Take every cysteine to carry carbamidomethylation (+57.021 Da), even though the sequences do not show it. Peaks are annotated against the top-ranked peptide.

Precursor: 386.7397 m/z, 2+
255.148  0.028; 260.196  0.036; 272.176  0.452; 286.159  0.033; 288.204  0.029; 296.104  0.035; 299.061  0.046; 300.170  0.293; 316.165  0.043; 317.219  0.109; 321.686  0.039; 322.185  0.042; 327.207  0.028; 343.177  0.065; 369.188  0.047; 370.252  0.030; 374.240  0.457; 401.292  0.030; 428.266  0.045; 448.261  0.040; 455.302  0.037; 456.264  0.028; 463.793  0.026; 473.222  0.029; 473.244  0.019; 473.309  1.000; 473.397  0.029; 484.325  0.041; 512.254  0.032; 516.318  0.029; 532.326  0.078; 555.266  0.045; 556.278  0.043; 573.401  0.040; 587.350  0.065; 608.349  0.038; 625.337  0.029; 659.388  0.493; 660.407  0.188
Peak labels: y3 = 317.219, y4 = 374.240, y5 = 473.309, y6 = 659.388, b2 = 300.170, b4 = 456.264, y6-NH3^2 = 321.686, b6-H2O = 608.349, a2 = 272.176, a4 = 428.266, internal WVG = 343.177
Hits:
1. LWVGLGK	very strong, 98%
Modified residues: none; Molecular formula: C38H61N9O8; Calculated monoisotopic mass: 771.4643 Da; Mass error: +0.7 ppm; Matched intensity: 72%; Bond coverage: 4 of 6; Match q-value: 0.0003; Protein's organism: Myxococcus xanthus; Stretches of unproven order: L5-K7

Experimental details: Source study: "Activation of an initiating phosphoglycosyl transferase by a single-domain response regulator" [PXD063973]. Sample organism: Myxococcus xanthus DK 1622. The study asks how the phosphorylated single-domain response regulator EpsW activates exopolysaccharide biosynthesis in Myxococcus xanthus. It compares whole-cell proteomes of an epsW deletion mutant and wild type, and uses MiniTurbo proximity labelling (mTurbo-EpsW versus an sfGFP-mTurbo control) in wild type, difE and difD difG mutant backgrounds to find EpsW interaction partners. Sample conditions: strain: DK1622 background; material: cells. Proteins were digested with trypsin. The instrument in this experiment was Orbitrap Exploris 480; ions were fragmented by HCD.